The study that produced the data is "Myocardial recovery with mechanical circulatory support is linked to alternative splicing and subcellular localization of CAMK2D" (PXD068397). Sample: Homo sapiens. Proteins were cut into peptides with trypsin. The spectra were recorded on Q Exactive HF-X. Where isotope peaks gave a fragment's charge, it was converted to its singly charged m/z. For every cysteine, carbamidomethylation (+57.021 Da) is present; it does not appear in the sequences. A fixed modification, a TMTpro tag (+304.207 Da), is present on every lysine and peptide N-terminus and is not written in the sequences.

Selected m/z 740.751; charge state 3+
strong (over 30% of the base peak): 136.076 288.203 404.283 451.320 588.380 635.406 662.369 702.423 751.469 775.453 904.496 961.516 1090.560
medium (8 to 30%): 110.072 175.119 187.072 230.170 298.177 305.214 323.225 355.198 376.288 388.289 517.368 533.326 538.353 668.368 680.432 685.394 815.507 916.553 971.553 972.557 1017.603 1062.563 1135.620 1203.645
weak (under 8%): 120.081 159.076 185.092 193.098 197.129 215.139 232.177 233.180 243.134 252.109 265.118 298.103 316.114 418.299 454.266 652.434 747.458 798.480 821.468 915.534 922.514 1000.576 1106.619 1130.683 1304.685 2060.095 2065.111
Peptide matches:
1. VEELEGEITTLNHK - 99%
Modified residues: only the fixed ones; Calculated monoisotopic mass: 2219.2295 Da; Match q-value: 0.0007; Order taken from the database: none
Fragment assignments:
110.07: imm. H
159.08: internal EG-CO
187.07: internal EG
197.13: internal IT-H2O
215.14: internal IT
243.13: internal EL
252.11: internal NH
298.10: internal EGE-H2O
305.21: cleaved tag
316.11: internal EGE
376.29: a1
404.28: b1
451.32: y1
533.33: b2
588.38: y2
662.37: b3
685.39: y3-NH3
702.42: y3
747.46: a4
775.45: b4
798.48: y4-NH3
815.51: y4
904.50: b5
916.55: y5
961.52: b6
1000.58: y6-NH3
1017.60: y6
1062.56: a7
1090.56: b7
1130.68: y7
1203.65: b8
1304.69: b9